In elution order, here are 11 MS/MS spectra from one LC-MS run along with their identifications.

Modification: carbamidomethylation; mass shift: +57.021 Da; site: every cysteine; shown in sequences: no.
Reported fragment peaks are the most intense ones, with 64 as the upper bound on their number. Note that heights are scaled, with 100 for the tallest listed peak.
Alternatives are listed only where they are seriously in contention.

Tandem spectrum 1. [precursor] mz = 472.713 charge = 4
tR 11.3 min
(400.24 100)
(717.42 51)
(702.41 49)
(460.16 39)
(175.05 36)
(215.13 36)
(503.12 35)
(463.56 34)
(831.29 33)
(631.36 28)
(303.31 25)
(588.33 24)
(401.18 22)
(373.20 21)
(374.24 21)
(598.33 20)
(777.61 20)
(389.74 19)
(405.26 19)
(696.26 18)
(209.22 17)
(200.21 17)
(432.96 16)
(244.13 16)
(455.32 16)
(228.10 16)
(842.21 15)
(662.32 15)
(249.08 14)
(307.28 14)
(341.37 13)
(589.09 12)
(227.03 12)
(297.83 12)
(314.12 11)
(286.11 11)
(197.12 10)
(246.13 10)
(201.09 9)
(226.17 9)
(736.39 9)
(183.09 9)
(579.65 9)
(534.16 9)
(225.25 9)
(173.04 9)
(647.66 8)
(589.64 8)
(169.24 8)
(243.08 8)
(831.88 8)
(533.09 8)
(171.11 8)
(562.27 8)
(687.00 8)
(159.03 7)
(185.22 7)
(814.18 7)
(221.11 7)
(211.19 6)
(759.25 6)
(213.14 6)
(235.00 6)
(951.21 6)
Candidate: RENPPVEDSSDEDDKR
Probability: 0.99
Other possibilities: none
Explained intensity: 26%
Fragment ions:
175.05  y1
297.83  b5^2
303.31  y2
400.24  b3
401.18  b3 M+1
432.96  y7^2
534.16  y9^2
598.33  y10^2
662.32  y5
696.26  y12^2
759.25  y6-H2O
951.21  y8

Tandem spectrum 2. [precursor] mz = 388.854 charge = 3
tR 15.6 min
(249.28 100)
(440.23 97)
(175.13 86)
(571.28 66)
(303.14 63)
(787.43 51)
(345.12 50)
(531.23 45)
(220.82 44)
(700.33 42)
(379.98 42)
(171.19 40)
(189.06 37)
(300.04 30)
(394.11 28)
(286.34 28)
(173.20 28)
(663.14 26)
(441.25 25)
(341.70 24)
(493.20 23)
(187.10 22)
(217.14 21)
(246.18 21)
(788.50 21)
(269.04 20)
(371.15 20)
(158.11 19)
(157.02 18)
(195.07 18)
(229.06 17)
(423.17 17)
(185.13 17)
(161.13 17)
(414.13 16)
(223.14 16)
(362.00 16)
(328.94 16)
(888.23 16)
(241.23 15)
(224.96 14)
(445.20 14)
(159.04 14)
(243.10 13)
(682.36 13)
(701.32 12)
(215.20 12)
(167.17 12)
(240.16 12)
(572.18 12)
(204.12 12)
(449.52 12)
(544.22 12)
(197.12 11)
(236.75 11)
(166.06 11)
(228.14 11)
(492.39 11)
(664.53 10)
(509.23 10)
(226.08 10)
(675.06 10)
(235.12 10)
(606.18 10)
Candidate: YLTSEMHGAR
Probability: 0.90
Other possibilities: none
Explained intensity: 46%
Fragment ions:
158.11  y1-NH3
175.13  y1
220.82  y4^2
246.18  y2
249.28  a2
286.34  y5^2
303.14  y3
394.11  y7^2
440.23  y4
441.25  y4 M+1
445.20  y8^2
571.28  y5
572.18  y5 M+1
700.33  y6
701.32  y6 M+1
787.43  y7
788.50  y7 M+1

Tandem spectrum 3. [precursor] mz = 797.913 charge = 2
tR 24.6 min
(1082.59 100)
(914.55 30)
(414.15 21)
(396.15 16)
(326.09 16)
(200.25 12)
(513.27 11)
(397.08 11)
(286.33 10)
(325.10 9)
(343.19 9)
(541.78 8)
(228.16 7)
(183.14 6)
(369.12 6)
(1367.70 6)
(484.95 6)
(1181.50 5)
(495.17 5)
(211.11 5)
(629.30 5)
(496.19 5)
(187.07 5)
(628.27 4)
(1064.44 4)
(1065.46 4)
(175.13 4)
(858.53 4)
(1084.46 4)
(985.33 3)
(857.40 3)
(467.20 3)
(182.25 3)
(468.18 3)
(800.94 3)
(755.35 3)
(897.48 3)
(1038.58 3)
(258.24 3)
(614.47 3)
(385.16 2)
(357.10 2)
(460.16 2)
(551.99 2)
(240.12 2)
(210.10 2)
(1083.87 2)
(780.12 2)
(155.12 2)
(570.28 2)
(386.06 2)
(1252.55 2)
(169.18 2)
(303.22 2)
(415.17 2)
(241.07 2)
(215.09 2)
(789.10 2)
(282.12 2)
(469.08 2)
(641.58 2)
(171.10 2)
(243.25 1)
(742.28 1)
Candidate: (+42.01)-SRKASENVEYTLR
Probability: 0.95
Other possibilities: none
Explained intensity: 26%
Fragment ions:
175.13  y1
258.24  a2
286.33  b2
396.15  b3-H2O
414.15  b3
415.17  b3 M+1
467.20  b4-H2O
513.27  b9-H2O^2
897.48  b8-NH3
914.55  b8
1181.50  y10

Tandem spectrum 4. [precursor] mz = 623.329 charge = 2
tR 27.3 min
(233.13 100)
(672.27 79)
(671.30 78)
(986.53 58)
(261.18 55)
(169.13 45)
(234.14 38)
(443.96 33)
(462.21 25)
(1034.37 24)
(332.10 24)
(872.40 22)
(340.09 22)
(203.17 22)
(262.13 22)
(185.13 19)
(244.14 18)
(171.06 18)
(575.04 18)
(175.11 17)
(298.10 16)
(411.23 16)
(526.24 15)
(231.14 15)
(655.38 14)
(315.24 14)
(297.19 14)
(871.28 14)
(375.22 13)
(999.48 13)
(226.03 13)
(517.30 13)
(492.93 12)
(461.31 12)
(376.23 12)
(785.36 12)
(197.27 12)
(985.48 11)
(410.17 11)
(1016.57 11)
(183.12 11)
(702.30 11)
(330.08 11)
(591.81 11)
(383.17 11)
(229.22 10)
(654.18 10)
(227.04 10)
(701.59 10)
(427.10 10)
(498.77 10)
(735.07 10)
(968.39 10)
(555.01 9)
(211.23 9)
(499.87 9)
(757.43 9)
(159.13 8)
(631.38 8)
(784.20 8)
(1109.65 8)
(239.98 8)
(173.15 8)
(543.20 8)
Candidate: M(+15.99)INSLPIEANK
Probability: 0.99
Other possibilities: none
Explained intensity: 38%
Fragment ions:
233.13  a2
261.18  y2 or b2
332.10  y3
375.22  b3
461.31  y4
462.21  b4
575.04  b5
654.18  b6-H2O or y6-NH3
671.30  y6
672.27  b6
784.20  y7
785.36  b7
871.28  y8
968.39  b9-NH3 or y9-NH3
985.48  y9 or b9

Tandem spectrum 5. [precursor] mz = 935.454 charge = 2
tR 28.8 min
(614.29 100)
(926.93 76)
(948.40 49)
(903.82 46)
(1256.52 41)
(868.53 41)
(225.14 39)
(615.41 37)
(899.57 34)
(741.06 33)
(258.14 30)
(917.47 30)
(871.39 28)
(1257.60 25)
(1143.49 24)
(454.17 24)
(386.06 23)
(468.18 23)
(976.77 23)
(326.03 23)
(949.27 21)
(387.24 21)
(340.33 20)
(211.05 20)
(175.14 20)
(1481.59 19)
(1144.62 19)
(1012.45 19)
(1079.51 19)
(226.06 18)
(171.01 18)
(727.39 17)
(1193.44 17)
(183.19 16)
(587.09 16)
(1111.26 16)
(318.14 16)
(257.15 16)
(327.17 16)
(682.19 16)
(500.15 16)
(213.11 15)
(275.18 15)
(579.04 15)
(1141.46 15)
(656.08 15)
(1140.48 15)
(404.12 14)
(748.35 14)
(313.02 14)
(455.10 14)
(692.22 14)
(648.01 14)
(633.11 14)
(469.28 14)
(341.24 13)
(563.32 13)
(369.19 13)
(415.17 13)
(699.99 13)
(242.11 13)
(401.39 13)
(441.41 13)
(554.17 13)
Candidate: HSQSM(+15.99)IEDAQLPLEQK
Probability: 0.99
Other possibilities: none
Explained intensity: 33%
Fragment ions:
225.14  b2
257.15  y2-H2O
258.14  y2-NH3
275.18  y2
404.12  y3
587.09  b5
614.29  y5
615.41  y5 M+1
727.39  y6
926.93  precursor-H2O^2
1143.49  b10
1144.62  b10 M+1
1256.52  b11
1257.60  b11 M+1

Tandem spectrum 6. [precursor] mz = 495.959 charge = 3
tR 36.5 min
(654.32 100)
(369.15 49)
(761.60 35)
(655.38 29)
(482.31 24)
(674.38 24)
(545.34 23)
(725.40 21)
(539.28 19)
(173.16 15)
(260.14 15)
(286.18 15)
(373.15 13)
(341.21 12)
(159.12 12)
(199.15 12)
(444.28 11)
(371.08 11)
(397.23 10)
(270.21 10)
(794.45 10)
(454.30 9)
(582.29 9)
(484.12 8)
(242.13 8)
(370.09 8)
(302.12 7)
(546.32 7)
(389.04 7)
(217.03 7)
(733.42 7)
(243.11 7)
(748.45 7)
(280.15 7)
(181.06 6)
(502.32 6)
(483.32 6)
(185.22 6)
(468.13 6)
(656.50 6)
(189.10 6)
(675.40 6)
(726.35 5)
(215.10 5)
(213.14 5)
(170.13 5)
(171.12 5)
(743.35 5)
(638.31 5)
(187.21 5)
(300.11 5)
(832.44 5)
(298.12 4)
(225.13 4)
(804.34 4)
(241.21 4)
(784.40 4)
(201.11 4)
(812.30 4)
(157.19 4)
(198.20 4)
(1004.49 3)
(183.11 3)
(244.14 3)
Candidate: RIVIGDASETALLK
Probability: 0.99
Other possibilities: none
Explained intensity: 65%
Fragment ions:
185.22  b3^2
187.21  y3^2
242.13  a2 or y2-H2O
260.14  y2
270.21  b2
341.21  a3
369.15  b3
370.09  b3 M+1
373.15  y3
444.28  y4
454.30  a4
482.31  b4
483.32  b4 M+1
539.28  b5
545.34  y5
546.32  y5 M+1
654.32  b6
655.38  b6 M+1
674.38  y6
675.40  y6 M+1
725.40  b7
726.35  b7 M+1
761.60  y7
794.45  b8-H2O
832.44  y8
1004.49  y10

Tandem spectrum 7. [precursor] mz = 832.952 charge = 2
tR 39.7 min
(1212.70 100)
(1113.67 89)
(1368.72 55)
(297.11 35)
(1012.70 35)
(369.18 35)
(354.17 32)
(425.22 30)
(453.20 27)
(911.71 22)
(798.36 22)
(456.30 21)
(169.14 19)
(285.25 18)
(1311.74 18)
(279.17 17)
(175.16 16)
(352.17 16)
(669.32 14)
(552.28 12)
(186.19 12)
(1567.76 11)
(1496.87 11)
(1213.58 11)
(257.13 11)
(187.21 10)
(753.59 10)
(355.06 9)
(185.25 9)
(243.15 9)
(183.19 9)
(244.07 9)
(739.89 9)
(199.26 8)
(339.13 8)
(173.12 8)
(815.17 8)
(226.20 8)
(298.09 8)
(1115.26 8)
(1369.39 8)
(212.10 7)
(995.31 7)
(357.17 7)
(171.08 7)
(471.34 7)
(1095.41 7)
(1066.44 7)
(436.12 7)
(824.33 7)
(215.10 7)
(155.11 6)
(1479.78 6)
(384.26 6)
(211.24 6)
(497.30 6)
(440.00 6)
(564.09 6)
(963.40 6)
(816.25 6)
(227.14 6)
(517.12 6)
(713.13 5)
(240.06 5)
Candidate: PAQGVVTTLENVSPPR
Probability: 0.90
Other possibilities: none
Explained intensity: 70%
Fragment ions:
169.14  b2
175.16  y1
279.17  b3-H2O
297.11  b3
352.17  y3-NH3
354.17  b4
355.06  b4 M+1
369.18  y3
425.22  a5
436.12  b5-NH3
453.20  b5
456.30  y4
552.28  b6
669.32  y6
739.89  y14-H2O^2
798.36  y7
911.71  y8
1012.70  y9
1095.41  y10-H2O
1113.67  y10
1212.70  y11
1213.58  y11 M+1
1311.74  y12
1368.72  y13
1479.78  y14-NH3
1496.87  y14
1567.76  y15

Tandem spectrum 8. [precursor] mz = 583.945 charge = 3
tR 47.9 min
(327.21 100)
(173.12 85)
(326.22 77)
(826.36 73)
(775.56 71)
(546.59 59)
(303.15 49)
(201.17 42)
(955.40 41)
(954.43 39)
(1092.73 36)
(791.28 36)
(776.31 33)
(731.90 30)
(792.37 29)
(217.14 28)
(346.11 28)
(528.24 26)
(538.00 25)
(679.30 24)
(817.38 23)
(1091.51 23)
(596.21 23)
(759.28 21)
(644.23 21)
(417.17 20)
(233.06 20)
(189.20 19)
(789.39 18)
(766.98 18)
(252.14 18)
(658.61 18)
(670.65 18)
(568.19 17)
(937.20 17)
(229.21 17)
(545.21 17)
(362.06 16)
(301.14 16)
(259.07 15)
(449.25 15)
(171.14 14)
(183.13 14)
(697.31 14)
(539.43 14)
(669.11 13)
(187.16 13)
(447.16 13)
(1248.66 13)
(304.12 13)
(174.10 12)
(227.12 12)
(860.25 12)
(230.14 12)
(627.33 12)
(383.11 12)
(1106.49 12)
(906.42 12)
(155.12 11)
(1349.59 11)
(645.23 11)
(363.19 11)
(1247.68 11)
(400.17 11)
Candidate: LSESGAIM(+15.99)TDLEENPK
Probability: 0.85
Other possibilities: none
Explained intensity: 25%
Fragment ions:
173.12  a2
183.13  b2-H2O
201.17  b2
227.12  y2-NH3
417.17  b4
545.21  b6
546.59  y9^2
568.19  b11^2
697.31  b13^2
775.56  y14^2
906.42  b9
1092.73  y9

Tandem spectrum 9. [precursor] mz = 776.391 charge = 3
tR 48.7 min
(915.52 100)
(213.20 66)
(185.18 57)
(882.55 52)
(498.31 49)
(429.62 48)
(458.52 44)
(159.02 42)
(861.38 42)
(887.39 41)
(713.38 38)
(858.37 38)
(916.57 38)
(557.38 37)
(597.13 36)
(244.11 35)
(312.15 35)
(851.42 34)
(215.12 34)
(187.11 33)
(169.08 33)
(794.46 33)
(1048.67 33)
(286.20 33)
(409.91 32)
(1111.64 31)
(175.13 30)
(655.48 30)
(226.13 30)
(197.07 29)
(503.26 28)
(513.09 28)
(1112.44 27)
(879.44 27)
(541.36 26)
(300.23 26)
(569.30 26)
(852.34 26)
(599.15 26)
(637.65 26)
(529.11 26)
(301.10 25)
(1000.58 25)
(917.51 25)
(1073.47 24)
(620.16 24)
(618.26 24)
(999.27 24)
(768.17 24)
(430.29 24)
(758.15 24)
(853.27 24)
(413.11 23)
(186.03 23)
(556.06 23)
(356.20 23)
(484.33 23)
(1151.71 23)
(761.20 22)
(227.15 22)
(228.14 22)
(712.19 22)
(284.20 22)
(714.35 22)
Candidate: VLVWVTDGGSSDPVGPPM(+15.99)QELK
Probability: 0.90
Other possibilities: none
Explained intensity: 25%
Fragment ions:
159.02  immonium W
185.18  a2
213.20  b2
284.20  a3
312.15  b3
498.31  b4
758.15  y15^2
761.20  y6
858.37  y7
915.52  y8 or y18^2
1111.64  y10
1112.44  y10 M+1

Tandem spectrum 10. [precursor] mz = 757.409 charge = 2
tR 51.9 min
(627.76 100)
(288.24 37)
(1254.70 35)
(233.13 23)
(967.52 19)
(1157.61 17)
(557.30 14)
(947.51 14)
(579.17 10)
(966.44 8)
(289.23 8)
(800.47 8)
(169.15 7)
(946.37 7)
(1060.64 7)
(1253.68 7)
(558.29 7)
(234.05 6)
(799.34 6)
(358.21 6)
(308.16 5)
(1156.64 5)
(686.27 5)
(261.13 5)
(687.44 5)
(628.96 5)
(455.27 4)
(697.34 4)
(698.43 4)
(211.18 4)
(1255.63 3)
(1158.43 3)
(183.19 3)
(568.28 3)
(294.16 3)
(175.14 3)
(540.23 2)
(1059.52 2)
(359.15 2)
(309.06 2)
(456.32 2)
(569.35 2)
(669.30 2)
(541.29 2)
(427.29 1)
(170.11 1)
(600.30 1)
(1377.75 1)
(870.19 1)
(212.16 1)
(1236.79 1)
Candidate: M(+15.99)LLGHM(+15.99)PTVELLK
Probability: 0.90
Other possibilities: none
Explained intensity: 46%
Fragment ions:
233.13  a2
261.13  b2
358.21  b6^2
540.23  a5
568.28  b5
627.76  y11^2 or b11^2
697.34  b6-H2O
799.34  y7
946.37  y8
1253.68  y11
1254.70  b11
1255.63  b11 M+1

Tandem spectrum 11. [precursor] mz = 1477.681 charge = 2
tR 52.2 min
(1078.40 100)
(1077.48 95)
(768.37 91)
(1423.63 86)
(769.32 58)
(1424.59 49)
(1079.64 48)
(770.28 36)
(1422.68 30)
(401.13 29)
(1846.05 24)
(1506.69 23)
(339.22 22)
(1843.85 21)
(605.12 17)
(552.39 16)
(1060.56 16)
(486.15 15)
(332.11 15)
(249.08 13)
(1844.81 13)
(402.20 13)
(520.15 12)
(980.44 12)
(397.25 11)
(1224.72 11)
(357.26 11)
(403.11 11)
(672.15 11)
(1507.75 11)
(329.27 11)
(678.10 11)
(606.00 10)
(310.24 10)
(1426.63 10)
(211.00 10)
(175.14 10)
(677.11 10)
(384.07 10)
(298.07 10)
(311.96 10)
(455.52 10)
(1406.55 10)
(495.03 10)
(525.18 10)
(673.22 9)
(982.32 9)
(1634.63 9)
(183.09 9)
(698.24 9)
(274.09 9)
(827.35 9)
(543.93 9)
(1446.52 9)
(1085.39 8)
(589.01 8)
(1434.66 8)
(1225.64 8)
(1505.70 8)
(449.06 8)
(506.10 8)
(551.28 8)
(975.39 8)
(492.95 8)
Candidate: YLGDASVEPDPLQM(+15.99)PTFPPDYGFPER
Probability: 0.90
Other possibilities: none
Explained intensity: 33%
Fragment ions:
175.14  y1
249.08  a2
384.07  y3-NH3
401.13  y3
449.06  b4
520.15  b5
768.37  y6
769.32  y6 M+1
980.44  y8
1060.56  y18^2
1077.48  y9
1224.72  y10
1225.64  y10 M+1
1422.68  y12

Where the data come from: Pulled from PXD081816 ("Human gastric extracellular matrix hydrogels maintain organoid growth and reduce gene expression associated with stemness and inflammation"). The sample originates from Homo sapiens. Sample details: clinical group: normal; extract: chloroform/methanol precipitated protein, tryptic digest. Protease used: trypsin. For these measurements the instrument was Orbitrap Eclipse. Fragment masses are of low resolution, good to about 0.5 m/z.